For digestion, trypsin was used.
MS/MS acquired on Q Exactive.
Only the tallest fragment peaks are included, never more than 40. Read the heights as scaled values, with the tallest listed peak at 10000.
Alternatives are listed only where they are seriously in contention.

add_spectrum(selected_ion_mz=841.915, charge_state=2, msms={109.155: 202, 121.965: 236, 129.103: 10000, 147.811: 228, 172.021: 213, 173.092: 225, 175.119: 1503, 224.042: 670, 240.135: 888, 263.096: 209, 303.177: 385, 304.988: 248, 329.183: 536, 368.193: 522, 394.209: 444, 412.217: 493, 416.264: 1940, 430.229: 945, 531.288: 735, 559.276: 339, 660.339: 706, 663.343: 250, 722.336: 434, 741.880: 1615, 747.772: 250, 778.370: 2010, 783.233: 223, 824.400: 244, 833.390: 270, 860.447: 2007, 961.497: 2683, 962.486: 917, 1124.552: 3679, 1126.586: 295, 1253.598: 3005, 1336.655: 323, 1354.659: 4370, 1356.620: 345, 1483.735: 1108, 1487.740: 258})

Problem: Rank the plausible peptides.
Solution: {"AEKTEYTSIEDLQR": "99%"}

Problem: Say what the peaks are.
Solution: a2 at 173.092 | y1 at 175.119 | y2 at 303.177 | b3 at 329.183 | b4-18 at 412.217 | y3 at 416.264 | b4 at 430.229 | y4 at 531.288 | b5 at 559.276 | y5 at 660.339 | b6 at 722.336 | y12^2+ at 741.880 | parent-17^2+ at 833.390 | y7 at 860.447 | y8 at 961.497 | y9 at 1124.552 | y10 at 1253.598 | y11-18 at 1336.655 | y11 at 1354.659

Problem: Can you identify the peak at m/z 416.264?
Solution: At m/z 416.264: y3, corresponding to the last 3 residues (LQR), charge 1+.

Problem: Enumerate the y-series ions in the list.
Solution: y1, y2, y3, y4, y5, y7, y8, y9, y10, y11 and y12.